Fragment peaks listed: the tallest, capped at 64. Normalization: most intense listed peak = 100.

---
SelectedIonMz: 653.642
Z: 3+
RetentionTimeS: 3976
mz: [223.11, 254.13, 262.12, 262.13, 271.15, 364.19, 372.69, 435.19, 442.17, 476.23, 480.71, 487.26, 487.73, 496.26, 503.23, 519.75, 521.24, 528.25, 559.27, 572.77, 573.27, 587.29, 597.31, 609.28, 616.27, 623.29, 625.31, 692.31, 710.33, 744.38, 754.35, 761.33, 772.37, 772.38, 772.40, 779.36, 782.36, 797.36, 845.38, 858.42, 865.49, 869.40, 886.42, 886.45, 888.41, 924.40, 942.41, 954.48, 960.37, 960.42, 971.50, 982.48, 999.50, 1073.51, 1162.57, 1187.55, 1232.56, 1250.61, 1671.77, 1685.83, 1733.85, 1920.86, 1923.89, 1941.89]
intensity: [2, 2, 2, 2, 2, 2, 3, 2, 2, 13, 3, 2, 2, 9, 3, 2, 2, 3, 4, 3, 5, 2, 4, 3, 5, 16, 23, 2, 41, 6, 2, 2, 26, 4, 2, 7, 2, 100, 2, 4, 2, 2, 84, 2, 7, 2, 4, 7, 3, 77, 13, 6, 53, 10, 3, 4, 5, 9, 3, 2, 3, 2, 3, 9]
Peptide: NRPQEFNIYSSFWDR
Confidence in the match: 0.99
PTMs: none
Molecular formula: C89H123N25O26
Backbone bonds with an ion: 10 of 14
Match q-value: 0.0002
Measured neutral mass: 1957.904 Da
Order not shown by the fragments: N1-R2, P3-Q4, W13-R15
Fragment matches: 254.13 (b2-NH3); 271.15 (b2); 435.19 (b7-NH3++); 476.23 (y3); 480.71 (y7++); 496.26 (b4); 528.25 (y8-H2O++); 572.77 (b9-H2O++); 573.27 (b9-NH3++); 597.31 (a5); 616.27 (PQEFN internal); 623.29 (y4); 625.31 (b5); 692.31 (y5-H2O); 710.33 (y5); 744.38 (a6); 772.37 (b6); 779.36 (y6-H2O); 797.36 (y6); 858.42 (a7); 869.40 (b7-NH3); 886.42 (b7); 942.41 (y7-H2O); 960.42 (y7); 971.50 (a8); 982.48 (b8-NH3); 999.50 (b8); 1073.51 (y8); 1162.57 (b9); 1187.55 (y9); 1232.56 (b10-NH3)

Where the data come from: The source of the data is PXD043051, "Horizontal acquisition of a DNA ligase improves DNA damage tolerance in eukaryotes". The sample is from Adineta vaga. Recorded for this sample: material: whole animal soluble protein extract. Protein cleavage by trypsin. Data acquired on timsTOF Pro.